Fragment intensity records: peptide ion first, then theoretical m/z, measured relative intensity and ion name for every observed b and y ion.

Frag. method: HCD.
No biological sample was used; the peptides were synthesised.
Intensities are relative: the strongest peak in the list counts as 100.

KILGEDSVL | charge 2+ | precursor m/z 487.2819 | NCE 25
132.1019:94% (y1)
231.1703:6% (y2)
242.1863:4% (b2)
355.2704:5% (b3)
372.2003:5% (b7++)
412.2918:1% (b4)
421.7346:4% (b8++)
433.2293:1% (y4)
541.3344:5% (b5)
619.2933:1% (y6)
656.3614:4% (b6)
732.3774:2% (y7)
743.3934:42% (b7)
842.4618:100% (b8)

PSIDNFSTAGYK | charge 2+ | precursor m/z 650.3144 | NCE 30
147.1128:24% (y1)
185.0921:81% (b2)
298.1761:10% (b3)
310.1761:16% (y2)
367.1976:31% (y3)
413.2031:37% (b4)
438.2347:21% (y4)
527.2460:9% (b5)
539.2824:19% (y5)
626.3144:49% (y6)
674.3144:7% (b6)
761.3464:2% (b7)
773.3828:29% (y7)
887.4258:49% (y8)
990.4527:5% (b10)
1002.4527:100% (y9)
1115.5367:69% (y10)
1153.5160:3% (b11)
1202.5688:99% (y11)

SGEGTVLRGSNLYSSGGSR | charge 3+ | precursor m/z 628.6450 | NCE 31
145.0608:26% (b2)
175.1190:8% (y1)
274.1034:14% (b3)
319.1725:2% (y3)
376.1939:17% (y4)
463.2259:35% (y5)
529.7649:8% (b11++)
550.2579:100% (y6)
586.3069:6% (b12++)
620.8051:15% (y12++)
677.3471:36% (y13++)
713.3213:55% (y7)
726.8813:37% (y14++)
777.4052:32% (y15++)
800.4261:3% (b8)
805.9159:96% (y16++)
826.4053:8% (y8)
870.4372:22% (y17++)
898.9479:10% (y18++)
1058.5225:21% (b11)
1084.5018:6% (y11)
1171.6066:15% (b12)

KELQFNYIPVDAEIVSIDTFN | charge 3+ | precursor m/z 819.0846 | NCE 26
133.0608:75% (y1)
280.1292:26% (y2)
462.2347:25% (b7++)
496.2038:5% (y4)
499.2875:6% (b4)
567.3031:6% (b9++)
609.2878:5% (y5)
646.3559:6% (b5)
674.3508:8% (b11++)
696.3199:10% (y6)
709.8694:14% (b12++)
760.3988:18% (b6)
774.3907:33% (b13++)
795.3883:13% (y7)
830.9327:15% (b14++)
880.4669:8% (b15++)
923.4622:45% (b7)
1036.5463:100% (b8)
1088.5623:8% (b19++)

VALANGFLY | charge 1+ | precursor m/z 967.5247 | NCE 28
171.1128:19% (b2)
182.0812:2% (y1)
284.1969:62% (b3)
295.1652:29% (y2)
355.2340:34% (b4)
442.2336:8% (y3)
469.2769:35% (b5)
499.2551:4% (y4)
526.2984:43% (b6)
613.2980:32% (y5)
673.3668:100% (b7)
684.3351:24% (y6)
786.4509:43% (b8)
797.4192:22% (y7)
868.4564:2% (y8)

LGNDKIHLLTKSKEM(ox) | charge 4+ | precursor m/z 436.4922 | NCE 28
166.0532:3% (y1)
171.1128:4% (b2)
255.6151:1% (y4++)
260.1451:1% (b7+++)
285.1557:1% (b3)
295.0958:1% (y2)
319.6625:1% (y5++)
368.2024:2% (y9+++)
370.1864:3% (y6++)
389.7140:8% (b7++)
400.1827:1% (b4)
405.8970:1% (y10+++)
411.9153:1% (b11+++)
423.1908:2% (y3)
426.7284:4% (y7++)
446.2560:5% (b8++)
448.5954:2% (y11+++)
483.2704:5% (y8++)
483.6243:1% (b13+++)
486.9377:4% (y12+++)
502.7980:1% (b9++)
510.2228:10% (y4)
524.9520:15% (y13+++)
528.2776:2% (b5)
543.9592:100% (y14+++)
551.7999:8% (y9++)
553.3218:1% (b10++)
608.3419:6% (y10++)
617.3693:1% (b11++)
638.3178:3% (y5)
641.3617:1% (b6)
672.3894:3% (y11++)
729.9029:4% (y12++)
739.3655:8% (y6)
778.4206:3% (b7)
789.4541:1% (b14++)
852.4495:3% (y7)
891.5047:1% (b8)
965.5336:1% (y8)

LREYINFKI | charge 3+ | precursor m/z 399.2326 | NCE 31
132.1019:7% (y1)
260.1969:34% (y2)
270.1924:12% (b2)
399.2314:58% (y6++)
399.2350:58% (b3)
407.2653:11% (y3)
521.3082:19% (y4)
562.2984:100% (b4)
675.3824:9% (b5)
789.4254:3% (b6)

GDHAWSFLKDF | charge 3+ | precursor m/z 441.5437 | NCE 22
166.0863:36% (y1)
261.6497:10% (y4++)
281.1132:4% (y2)
284.1191:15% (b5++)
310.1146:6% (b3)
327.6352:18% (b6++)
335.1840:24% (y5++)
378.7000:7% (y6++)
381.1517:15% (b4)
401.1694:6% (b7++)
409.2082:41% (y3)
522.2922:100% (y4)
567.2310:20% (b5)
579.2723:9% (b10++)
654.2631:48% (b6)
669.3607:43% (y5)
756.3926:14% (y6)
801.3315:11% (b7)

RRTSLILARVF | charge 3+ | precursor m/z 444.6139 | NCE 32
157.1084:9% (b2++)
166.0863:48% (y1)
207.6322:6% (b3++)
251.1482:15% (b4++)
307.6903:11% (b5++)
364.2323:19% (b6++)
420.7743:16% (b7++)
456.2929:19% (b8++)
492.2929:55% (y4)
605.3770:100% (y5)
718.4610:36% (y6)
831.5451:5% (y7)
918.5771:6% (y8)
1019.6248:5% (y9)

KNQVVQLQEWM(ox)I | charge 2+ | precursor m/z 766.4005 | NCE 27
243.1452:3% (b2)
279.1373:100% (y2)
371.2037:9% (b3)
465.2166:54% (y3)
470.2722:33% (b4)
534.2958:18% (b9++)
569.3406:63% (b5)
594.2592:10% (y4)
627.3355:19% (b10++)
697.3992:31% (b6)
700.8532:53% (b11++)
722.3178:22% (y5)
810.4832:40% (b7)
835.4019:19% (y6)
938.5418:43% (b8)
963.4604:20% (y7)
1062.5288:11% (y8)
1067.5844:75% (b9)
1253.6637:45% (b10)

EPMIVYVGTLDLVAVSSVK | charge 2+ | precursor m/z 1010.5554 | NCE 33
147.1128:31% (y1)
227.1026:60% (b2)
246.1812:15% (y2)
333.2133:8% (y3)
358.1431:45% (b3)
420.2453:48% (y4)
471.2272:14% (b4)
519.3137:29% (y5)
570.2956:32% (b5)
590.3508:60% (y6)
689.4192:34% (y7)
733.3589:11% (b6)
802.5033:29% (y8)
917.5302:14% (y9)
1131.6620:24% (y11)
1188.6835:100% (y12)
1287.7518:48% (y13)
1450.8152:57% (y14)
1549.8835:24% (y15)